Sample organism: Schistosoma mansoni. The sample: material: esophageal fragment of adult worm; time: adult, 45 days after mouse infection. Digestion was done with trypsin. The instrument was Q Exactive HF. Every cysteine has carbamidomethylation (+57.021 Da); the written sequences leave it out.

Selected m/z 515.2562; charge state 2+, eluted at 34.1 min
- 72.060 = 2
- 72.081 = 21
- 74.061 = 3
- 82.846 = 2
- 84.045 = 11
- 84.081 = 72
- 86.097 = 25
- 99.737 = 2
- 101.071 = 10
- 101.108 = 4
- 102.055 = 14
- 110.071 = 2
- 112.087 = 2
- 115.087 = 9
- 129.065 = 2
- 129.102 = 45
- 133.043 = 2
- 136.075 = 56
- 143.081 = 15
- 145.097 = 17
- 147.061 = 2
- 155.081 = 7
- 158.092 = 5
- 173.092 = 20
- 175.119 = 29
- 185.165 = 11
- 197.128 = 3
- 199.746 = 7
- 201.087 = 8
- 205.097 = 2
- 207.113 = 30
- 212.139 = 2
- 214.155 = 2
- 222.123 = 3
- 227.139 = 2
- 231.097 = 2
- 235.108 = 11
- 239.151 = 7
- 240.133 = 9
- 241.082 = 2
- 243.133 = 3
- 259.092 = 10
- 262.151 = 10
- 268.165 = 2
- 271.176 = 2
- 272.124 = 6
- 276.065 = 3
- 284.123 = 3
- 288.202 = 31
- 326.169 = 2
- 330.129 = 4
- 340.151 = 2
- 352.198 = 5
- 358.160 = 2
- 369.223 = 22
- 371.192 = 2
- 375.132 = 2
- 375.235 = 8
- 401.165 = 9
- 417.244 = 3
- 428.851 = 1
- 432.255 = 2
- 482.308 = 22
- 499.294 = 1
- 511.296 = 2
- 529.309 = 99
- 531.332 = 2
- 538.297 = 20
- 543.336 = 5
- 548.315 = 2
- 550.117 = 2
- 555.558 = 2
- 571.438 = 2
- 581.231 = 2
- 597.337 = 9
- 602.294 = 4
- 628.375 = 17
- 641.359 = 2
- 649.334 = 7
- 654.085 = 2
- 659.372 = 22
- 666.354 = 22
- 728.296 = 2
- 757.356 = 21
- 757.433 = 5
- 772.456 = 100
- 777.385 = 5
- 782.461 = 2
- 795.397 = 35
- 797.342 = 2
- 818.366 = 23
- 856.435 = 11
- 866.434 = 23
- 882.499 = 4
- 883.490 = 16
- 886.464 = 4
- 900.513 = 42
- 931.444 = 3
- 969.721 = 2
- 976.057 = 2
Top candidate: YAEQYLSR
P(correct): 0.90
Modified residues: none
Molecular formula: C46H68N12O15
Calculated mass: 1028.4927 Da
Error: +5.0 ppm
Bond coverage: 7 of 7
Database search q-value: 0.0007
Protein match: Beta'-coat protein (A0A3Q0KCM5)
Taxon: Schistosoma mansoni
Measured neutral mass: 1028.498 Da
Stretches of unproven order: none
Identified fragments:
* 136.08 = imm Y
* 795.40 = y6+
* 207.11 = a2+
* 175.12 = y1+
* 86.10 = imm L/I
* 866.43 = y7+
* 666.35 = y5+
* 538.30 = y4+
* 102.06 = imm E
* 235.11 = b2+
* 84.05 = imm E-H2O
* 262.15 = y2+
* 101.07 = imm Q
* 375.24 = y3+
* 649.33 = y5-NH3+
* 777.39 = y6-H2O+
* 158.09 = y1-NH3+
* 112.09 = imm R-NH3
Further peaks fit a co-eluting peptide: TAVCDIPPR, charge 2, m/z 514.76; its peaks: b2+ 173.09, y3+ 369.22, y4+ 482.31, y5+ 597.34, b7+ 757.36, y7+ 856.44